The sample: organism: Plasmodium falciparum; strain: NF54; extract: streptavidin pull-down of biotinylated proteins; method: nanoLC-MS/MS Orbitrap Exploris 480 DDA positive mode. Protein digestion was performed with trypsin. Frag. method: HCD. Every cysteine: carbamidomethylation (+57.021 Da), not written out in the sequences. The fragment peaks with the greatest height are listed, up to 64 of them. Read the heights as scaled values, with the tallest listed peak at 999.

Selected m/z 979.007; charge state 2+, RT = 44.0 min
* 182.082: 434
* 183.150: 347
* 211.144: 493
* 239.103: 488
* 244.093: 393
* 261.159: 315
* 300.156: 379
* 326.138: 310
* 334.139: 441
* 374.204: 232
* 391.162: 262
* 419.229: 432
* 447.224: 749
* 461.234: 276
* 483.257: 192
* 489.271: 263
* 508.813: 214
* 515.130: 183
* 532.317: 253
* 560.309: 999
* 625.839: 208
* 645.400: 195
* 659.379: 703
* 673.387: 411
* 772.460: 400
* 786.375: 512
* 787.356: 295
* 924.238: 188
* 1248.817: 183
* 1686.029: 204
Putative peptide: IADFIIVVGDQPIYSSGY
Match confidence: tentative, 50%
Alternative assignments: IADFLIVVGDQPIYSSGY, tentative, 50%
The I/L forms fit the peaks equally well.
Neutral mass: 1955.999 Da
Fragment ions, taking the likeliest candidate:
182.082,y1
239.103,y2
326.138,y3
786.375,y7
300.156,b3
447.224,b4
560.309,b5
673.387,b6
772.460,b7
419.229,a4
532.317,a5
645.400,a6
183.150,int. PI-CO
211.144,int. PI
244.093,int. DQ
261.159,int. FI
334.139,int. ADF
489.271,int. DFII